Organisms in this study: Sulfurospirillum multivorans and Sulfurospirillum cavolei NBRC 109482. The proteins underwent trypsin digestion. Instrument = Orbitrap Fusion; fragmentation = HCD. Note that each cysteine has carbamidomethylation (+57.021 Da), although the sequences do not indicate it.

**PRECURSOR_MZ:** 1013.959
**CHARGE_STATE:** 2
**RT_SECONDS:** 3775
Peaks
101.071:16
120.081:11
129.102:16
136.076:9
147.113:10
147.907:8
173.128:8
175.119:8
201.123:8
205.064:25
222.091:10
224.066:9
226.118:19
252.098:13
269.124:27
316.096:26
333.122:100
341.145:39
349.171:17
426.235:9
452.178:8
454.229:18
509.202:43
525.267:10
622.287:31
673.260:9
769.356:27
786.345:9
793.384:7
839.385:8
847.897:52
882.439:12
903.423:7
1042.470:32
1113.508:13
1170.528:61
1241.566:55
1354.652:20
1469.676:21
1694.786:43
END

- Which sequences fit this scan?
  M[+15.9949]GQPQDLAGACLFLCSDK (prob. 99%)

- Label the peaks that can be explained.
  imm. Q 101.071 | imm. F 120.081 | y1-H2O 129.102 | y1 147.113 | b2 205.064 | int(QP) 226.118 | b3-CH4SO 269.124 | b3-NH3 316.096 | b3 333.122 | int(PQD) 341.145 | y3 349.171 | int(PQDL) 454.229 | y4 509.202 | int(PQDLA) 525.267 | y5 622.287 | b6 673.260 | y6 769.356 | b7 786.345 | b8-CH4SO 793.384 | y15²⁺ 847.897 | y7 882.439 | y8 1042.470 | y9 1113.508 | y10 1170.528 | y11 1241.566 | y12 1354.652 | y13 1469.676 | y15 1694.786

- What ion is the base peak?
  The ion b3 gives the peak at m/z 333.122; it corresponds to the first 3 residues (MGQ), charge 1+.

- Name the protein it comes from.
  Enoyl-[acyl-carrier-protein] reductase [NADPH] (SMUL_1469, A0AA86ALM1, Sulfurospirillum multivorans), residues 220 to 237.